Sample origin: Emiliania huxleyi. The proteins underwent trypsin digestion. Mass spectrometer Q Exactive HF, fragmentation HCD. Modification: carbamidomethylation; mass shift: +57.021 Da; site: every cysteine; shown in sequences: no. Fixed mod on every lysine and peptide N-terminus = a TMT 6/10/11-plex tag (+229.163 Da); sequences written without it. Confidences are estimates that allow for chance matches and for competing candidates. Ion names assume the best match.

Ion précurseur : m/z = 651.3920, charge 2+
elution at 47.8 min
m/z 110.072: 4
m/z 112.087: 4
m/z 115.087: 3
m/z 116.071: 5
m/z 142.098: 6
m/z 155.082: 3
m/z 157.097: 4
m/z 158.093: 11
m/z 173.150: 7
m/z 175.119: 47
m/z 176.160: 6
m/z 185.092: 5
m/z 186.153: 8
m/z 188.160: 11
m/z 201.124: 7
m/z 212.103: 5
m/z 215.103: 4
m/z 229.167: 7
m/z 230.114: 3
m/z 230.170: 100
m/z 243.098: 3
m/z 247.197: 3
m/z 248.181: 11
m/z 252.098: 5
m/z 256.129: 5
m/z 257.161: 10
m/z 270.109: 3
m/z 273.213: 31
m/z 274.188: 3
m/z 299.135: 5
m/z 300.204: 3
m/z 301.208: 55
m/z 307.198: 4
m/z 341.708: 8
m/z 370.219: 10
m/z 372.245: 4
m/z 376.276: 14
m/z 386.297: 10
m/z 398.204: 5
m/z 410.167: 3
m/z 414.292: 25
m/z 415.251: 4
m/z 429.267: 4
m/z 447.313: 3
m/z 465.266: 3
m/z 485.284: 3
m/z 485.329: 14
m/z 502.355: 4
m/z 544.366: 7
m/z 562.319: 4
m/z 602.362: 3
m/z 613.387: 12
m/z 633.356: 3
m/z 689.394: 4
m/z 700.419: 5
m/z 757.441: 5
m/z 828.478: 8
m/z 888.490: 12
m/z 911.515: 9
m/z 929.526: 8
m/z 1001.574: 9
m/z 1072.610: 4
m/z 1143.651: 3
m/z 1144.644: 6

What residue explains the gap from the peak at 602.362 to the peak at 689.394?
The difference is 87.032, which corresponds to serine (S), residue mass 87.032.

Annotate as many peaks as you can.
230.17 → tag ion
301.21 → b1
175.12 → y1
273.21 → a1
414.29 → b2
485.33 → b3
888.49 → y9
613.39 → b4
158.09 → y1-NH3
386.30 → a2
257.16 → y2-NH3
911.52 → b8-H2O
1001.57 → y10
828.48 → b7
929.53 → b8
201.12 → internal TV
212.10 → internal GAT-H2O
757.44 → b6
700.42 → b5
689.39 → y7
112.09 → immonium R-NH3
230.11 → internal GAT
274.19 → y2
602.36 → y6

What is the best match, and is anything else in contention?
{"AIAQSGATVVR": "99%"}

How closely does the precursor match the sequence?
Calculated m/z: 651.3906; error: +2.2 ppm.